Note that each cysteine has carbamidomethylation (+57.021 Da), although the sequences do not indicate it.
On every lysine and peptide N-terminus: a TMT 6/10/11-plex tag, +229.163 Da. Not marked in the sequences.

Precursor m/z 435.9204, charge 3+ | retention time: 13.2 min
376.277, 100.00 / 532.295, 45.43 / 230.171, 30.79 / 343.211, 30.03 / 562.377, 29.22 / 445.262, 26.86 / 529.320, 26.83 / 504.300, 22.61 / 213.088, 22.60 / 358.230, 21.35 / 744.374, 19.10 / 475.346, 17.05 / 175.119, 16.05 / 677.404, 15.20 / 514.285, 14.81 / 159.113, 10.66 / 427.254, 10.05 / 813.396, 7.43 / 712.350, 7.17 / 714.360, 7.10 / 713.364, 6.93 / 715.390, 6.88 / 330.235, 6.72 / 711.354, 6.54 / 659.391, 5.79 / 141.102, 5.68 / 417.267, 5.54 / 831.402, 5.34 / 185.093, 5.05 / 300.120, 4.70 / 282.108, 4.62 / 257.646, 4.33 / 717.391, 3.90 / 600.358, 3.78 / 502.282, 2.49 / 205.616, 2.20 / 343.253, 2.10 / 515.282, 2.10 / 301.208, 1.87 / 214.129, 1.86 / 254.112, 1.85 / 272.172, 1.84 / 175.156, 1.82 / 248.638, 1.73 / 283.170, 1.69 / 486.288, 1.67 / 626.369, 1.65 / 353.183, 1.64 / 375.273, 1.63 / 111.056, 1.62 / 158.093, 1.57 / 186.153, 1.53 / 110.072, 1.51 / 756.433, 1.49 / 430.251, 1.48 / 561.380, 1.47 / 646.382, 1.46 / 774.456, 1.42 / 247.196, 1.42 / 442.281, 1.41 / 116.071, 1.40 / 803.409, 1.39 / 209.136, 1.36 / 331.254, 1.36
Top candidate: QSSPDSVK
Match probability: 0.99
Mods: only the fixed ones
Chemical formula: C50[13C]8H98N12[15N]2O19
Intensity explained: 70%
Cleavages seen: 7 of 7
Taxon: Homo sapiens
Stretches of unproven order: none
Interpreted peaks:
  185.093 internal SP
  213.088 internal PD
  230.171 intact tag
  282.108 internal SPD-H2O
  300.120 internal SPD
  330.235 a1
  358.230 b1
  376.277 y1
  417.267 a2
  427.254 b2-H2O
  445.262 b2
  475.346 y2
  504.300 a3
  514.285 b3-H2O
  532.295 b3
  562.377 y3
  659.391 y4-H2O
  677.404 y4
  744.374 b5
  774.456 y5
  803.409 a6
  813.396 b6-H2O
  831.402 b6

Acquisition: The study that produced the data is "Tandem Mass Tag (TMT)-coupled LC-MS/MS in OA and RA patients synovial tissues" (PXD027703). The sample is from Homo sapiens. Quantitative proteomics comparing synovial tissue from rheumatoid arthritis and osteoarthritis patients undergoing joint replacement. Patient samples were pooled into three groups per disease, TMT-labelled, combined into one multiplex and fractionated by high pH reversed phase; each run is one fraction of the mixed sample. Sample details: run type: fraction series; material: synovial tissue; mixed groups: rheumatoid arthritis pools and osteoarthritis pools; extract: high pH reversed-phase peptide fraction. Protease used: trypsin. Precursors were fragmented using HCD; instrument: Q Exactive.